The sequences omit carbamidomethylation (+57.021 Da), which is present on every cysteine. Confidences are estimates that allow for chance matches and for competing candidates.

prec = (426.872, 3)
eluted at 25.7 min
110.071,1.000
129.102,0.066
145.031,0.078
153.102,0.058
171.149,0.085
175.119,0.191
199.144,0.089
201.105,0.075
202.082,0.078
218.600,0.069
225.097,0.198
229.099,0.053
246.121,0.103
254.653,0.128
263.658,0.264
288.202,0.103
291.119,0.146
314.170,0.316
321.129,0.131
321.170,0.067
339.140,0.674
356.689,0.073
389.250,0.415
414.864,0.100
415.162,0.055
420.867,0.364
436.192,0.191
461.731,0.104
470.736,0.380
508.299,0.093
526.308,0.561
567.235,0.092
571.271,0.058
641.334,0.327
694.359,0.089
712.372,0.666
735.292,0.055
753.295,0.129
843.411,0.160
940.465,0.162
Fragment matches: 175.12 [y1 +R] | 288.20 [y2 +L] | 389.25 [y3 +T] | 526.31 [y4 +H] | 263.66 [y4²⁺] | 641.33 [y5 +D] | 321.17 [y5²⁺] | 712.37 [y6 +A] | 356.69 [y6²⁺] | 843.41 [y7 +M] | 940.47 [y8 +P] | 470.74 [y8²⁺] | 571.27 [y10²⁺ +SN] | 225.10 [b2 +HS] | 339.14 [b3 +N] | 436.19 [b4 +P] | 218.60 [b4²⁺] | 567.24 [b5 +M] | 753.30 [b7 +AD] | 508.30 [y4-H2O] | 254.65 [y4-H2O²⁺] | 694.36 [y6-H2O] | 461.73 [y8-H2O²⁺] | 321.13 [b3-H2O] | 735.29 [b7-H2O] | 420.87 [parent-H2O³⁺] | 201.11 [PM-CO internal] | 202.08 [SN internal] | 229.10 [PM internal] | 415.16 [PMAD internal] | 110.07 [H immonium]
Possible identities:
#1 HSNPMADHTLR: 99%
Modified residues: none; Molecular formula: C52H83N19O17S; Calculated monoisotopic mass: 1277.5935 Da; Matched intensity: 87%; Protein: tRNA (guanine-N(7)-)-methyltransferase (METTL1, Q9UBP6); Protein positions: 26-36; Residues whose order the peaks leave open: none

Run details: Sample organism: Homo sapiens. Fragmentation method: HCD.